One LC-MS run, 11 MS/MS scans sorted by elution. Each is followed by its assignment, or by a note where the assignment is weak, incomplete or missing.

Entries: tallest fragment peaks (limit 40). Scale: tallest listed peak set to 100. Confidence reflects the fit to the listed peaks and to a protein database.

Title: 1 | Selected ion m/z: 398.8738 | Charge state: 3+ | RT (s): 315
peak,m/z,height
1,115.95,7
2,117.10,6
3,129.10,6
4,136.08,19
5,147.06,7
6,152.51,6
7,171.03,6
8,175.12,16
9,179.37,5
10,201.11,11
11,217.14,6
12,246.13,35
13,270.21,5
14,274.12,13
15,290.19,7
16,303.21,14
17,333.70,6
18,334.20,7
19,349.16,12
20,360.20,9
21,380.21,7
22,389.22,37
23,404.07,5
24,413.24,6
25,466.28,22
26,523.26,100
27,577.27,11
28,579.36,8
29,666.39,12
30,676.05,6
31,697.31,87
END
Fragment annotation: nothing assigned
ID: none found

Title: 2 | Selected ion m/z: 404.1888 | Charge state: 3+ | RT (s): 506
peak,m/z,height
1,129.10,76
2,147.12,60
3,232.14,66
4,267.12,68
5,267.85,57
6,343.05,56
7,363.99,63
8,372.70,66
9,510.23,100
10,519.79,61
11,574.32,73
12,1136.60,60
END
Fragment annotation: 232.14 -> y2, 510.23 -> y4, 267.12 -> b4 2+
ID: KQEM(ox)PAYDGR 90%
Bonds covered: 3 of 9
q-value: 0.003
Taxon: Eubacterium maltosivorans

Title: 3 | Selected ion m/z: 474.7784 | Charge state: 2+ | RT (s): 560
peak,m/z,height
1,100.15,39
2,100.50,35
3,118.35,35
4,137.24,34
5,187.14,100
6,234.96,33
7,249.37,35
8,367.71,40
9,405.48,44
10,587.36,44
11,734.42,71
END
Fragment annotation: 587.36 -> y6, 734.42 -> y7, 367.71 -> y7 2+, 187.14 -> a2
ID: TLFGSKAPK 55%

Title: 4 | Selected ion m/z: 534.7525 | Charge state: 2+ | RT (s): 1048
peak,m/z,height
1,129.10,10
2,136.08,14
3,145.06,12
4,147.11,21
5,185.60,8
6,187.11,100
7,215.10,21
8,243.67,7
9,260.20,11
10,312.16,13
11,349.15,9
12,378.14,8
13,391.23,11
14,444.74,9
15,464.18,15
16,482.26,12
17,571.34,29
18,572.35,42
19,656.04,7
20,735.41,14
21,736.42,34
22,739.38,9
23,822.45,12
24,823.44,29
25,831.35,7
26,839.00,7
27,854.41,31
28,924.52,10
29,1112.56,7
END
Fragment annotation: 147.11 -> y1, 260.20 -> y2, 391.23 -> y3, 739.38 -> y6, 854.41 -> y7, 215.10 -> b2, 129.10 -> y1-H2O, 187.11 -> a2, 464.18 -> int DNAY, 136.08 -> immonium Y
ID: DVDNAYMIK 85%
Bonds covered: 5 of 8
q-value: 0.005
Taxon: Homo sapiens

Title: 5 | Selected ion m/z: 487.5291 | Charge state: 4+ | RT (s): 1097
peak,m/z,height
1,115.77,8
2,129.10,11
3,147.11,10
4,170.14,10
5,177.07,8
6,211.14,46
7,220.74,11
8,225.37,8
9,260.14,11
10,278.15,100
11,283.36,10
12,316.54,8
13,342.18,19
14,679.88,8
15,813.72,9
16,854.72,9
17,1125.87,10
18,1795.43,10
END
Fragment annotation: nothing assigned
ID: not identified

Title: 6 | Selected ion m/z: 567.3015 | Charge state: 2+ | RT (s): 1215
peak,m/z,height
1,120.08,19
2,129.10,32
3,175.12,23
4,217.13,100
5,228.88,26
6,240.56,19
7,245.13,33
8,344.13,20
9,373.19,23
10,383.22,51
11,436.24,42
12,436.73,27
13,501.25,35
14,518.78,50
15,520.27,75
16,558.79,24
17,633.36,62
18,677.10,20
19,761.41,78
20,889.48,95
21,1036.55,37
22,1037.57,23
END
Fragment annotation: nothing assigned
ID: no reliable match

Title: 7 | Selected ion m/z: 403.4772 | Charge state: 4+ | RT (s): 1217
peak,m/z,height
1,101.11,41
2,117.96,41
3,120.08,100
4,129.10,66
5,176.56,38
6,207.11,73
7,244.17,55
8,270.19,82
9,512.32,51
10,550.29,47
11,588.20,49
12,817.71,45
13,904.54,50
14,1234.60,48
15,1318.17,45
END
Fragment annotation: 244.17 -> y2, 550.29 -> y9 2+, 270.19 -> b2, 512.32 -> b4, 129.10 -> y1-H2O, 101.11 -> immonium K, 120.08 -> immonium F
ID: RILEFQEKPPEPK 80%

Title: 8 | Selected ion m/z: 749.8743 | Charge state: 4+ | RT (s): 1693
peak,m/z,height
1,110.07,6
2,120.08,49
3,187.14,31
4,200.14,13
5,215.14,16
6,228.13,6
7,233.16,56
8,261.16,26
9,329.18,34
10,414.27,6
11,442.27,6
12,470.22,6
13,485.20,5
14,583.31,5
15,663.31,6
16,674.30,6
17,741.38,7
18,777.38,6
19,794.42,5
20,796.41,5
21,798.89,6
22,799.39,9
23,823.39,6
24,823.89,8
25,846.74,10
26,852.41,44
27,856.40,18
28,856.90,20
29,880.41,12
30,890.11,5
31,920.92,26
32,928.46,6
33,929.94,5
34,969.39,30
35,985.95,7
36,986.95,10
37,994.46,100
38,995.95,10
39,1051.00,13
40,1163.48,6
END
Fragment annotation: nothing assigned
ID: unidentified

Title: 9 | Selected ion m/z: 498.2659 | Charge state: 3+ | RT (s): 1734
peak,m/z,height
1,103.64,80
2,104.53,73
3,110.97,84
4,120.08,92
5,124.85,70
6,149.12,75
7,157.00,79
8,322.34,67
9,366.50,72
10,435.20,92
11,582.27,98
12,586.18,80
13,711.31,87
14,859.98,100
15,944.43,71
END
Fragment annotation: 435.20 -> y3, 582.27 -> y4, 711.31 -> y5, 120.08 -> immonium F
ID: SKAIPTAIEFMER 85%
Bonds covered: 3 of 12
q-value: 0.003
Taxon: Eubacterium maltosivorans

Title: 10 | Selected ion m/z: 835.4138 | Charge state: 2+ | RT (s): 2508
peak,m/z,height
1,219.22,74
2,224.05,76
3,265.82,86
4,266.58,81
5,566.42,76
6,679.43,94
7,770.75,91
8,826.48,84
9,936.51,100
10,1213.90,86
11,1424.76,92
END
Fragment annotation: 936.51 -> y8, 1424.76 -> y12
ID: MNPYDLYALETALR 45%

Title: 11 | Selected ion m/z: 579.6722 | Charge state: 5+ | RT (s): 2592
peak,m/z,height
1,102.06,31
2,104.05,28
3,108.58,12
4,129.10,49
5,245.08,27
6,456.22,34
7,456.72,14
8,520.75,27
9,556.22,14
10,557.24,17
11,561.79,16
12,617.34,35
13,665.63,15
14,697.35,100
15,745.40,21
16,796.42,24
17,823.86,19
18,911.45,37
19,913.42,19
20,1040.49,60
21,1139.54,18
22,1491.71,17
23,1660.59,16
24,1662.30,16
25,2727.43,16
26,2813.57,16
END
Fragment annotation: nothing assigned
ID: not identified

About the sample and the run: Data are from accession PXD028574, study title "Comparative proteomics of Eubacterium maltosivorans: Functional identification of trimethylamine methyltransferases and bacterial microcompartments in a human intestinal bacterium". The sample analysed here came from Eubacterium maltosivorans. The sample: material: cells; medium: basal medium with 2.5 g/L peptone and 2.5 g/L yeast extract; treatment: betaine; dose: 20 mM; time: late exponential phase. Proteolytic enzyme: trypsin. Spectra were recorded on Orbitrap Exploris 480 using HCD fragmentation.